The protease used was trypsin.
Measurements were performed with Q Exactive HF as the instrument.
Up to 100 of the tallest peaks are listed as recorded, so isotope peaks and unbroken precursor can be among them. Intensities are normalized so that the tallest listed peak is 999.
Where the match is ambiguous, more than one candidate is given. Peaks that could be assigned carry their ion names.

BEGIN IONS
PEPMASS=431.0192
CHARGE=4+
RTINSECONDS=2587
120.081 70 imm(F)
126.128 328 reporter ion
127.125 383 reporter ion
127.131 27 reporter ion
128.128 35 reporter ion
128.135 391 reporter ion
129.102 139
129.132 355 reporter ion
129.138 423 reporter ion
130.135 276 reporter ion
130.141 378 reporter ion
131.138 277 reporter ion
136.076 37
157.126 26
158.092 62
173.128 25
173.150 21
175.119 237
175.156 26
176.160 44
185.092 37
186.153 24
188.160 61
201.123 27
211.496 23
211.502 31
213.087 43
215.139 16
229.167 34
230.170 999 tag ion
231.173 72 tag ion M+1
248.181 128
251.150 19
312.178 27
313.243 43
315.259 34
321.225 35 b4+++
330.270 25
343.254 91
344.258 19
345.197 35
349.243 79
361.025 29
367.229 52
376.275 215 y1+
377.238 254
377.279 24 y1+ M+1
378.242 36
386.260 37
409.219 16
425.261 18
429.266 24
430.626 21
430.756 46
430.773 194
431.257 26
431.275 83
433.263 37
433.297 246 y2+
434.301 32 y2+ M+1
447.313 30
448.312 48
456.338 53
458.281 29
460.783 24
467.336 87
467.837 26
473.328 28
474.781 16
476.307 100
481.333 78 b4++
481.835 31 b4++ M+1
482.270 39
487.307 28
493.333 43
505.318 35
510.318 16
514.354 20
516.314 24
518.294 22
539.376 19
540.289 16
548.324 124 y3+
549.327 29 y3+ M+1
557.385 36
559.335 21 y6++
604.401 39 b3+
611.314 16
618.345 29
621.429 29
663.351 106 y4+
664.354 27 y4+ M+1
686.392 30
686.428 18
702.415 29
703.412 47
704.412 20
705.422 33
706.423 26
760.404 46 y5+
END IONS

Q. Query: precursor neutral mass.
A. 1720.048 Da, found by subtracting 1.00728 from the m/z and multiplying the difference by 4.

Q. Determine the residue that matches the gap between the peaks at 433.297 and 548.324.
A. The two peaks differ by 115.027; this matches aspartate (D), residue mass 115.027.

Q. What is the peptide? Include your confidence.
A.
1. FVK(tmt)K(tmt)PDDGK(tmt) (prob. 0.99)